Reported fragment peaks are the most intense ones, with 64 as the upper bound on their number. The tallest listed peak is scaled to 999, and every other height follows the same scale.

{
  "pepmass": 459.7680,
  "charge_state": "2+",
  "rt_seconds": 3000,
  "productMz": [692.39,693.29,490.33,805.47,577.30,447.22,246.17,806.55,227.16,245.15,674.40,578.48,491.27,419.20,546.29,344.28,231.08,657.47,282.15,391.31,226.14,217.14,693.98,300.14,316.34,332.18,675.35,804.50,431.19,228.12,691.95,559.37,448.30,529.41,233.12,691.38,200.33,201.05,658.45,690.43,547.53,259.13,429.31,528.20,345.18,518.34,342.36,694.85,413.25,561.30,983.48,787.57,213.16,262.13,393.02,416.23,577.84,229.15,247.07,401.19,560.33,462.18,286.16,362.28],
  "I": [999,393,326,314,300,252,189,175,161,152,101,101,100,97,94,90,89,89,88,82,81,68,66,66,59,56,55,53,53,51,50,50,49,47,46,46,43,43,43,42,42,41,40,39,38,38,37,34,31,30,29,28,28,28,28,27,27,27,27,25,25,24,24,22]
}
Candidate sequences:
1. LIDSPFVK (very strong, 99%)
Modified residues: none
Chemical formula: C44H71N9O12
Theoretical neutral mass: 917.5222 Da
Mass error: -0.8 ppm
Matched intensity: 52%
Cleavages seen: 5 of 7
Residues the ladder does not order: P5-F6, V7-K8
What each peak is:
mz,ion
246.17,y2
490.33,y4
577.30,y5
692.39,y6
805.47,y7
227.16,b2
429.31,b4
559.37,y5-H2O
674.40,y6-H2O
491.27,y4 isotope
693.29,y6 isotope
806.55,y7 isotope

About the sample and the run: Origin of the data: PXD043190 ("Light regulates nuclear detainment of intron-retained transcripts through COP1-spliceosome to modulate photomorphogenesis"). Sample organism: Arabidopsis thaliana. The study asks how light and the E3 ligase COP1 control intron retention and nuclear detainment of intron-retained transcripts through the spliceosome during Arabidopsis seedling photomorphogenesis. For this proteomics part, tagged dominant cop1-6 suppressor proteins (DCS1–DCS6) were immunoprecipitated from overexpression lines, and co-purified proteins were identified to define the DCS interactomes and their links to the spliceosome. Conditions of this sample: genotype: DCS6 overexpression (YFP tag); treatment: immunoprecipitation bait DCS6 (YFP tag). Proteins were cut into peptides with trypsin. MS/MS on Orbitrap Fusion, fragmentation by HCD. The fragment scans are low resolution (about ±0.5 m/z).